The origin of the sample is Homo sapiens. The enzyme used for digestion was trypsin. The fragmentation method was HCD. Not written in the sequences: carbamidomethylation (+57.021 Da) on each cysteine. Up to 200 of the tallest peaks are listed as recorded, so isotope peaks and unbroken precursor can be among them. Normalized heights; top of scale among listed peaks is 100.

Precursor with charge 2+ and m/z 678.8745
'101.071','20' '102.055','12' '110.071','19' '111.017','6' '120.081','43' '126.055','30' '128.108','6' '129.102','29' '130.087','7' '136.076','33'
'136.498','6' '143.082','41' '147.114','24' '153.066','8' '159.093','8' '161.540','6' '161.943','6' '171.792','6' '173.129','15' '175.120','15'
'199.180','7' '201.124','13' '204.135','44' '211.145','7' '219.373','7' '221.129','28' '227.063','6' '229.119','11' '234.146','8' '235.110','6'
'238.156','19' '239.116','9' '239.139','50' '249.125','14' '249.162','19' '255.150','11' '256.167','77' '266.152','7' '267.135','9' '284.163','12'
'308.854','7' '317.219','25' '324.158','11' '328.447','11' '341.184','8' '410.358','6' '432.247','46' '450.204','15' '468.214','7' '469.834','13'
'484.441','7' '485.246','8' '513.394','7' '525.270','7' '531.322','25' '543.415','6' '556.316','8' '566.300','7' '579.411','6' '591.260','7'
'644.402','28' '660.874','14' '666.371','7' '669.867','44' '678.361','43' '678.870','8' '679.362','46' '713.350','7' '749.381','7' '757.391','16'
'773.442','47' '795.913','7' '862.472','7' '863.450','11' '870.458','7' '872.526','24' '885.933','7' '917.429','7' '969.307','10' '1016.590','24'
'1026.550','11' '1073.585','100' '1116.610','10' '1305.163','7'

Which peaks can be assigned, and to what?
101.07 is Q immonium, 102.06 is E immonium, 129.10 is y1-H2O, 130.09 is y1-NH3, 143.08 is a1, 147.11 is y1, 201.12 is VE-CO internal, 204.14 is y2, 229.12 is VE internal, 256.17 is a2, 266.15 is b2-H2O, 267.14 is b2-NH3, 284.16 is b2, 317.22 is y3, 324.16 is b3-NH3, 341.18 is b3, 432.25 is y4, 468.21 is b5-NH3, 531.32 is y5, 566.30 is b6-H2O, 644.40 is y6, 669.87 is prec-H2O²⁺, 713.35 is b7, 773.44 is y7, 1073.59 is y11

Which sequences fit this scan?
(ac)-QLGGSVELVDIGK - 99%

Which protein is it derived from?
Cytosolic non-specific dipeptidase (CNDP2, Q96KP4), residues 54 to 66.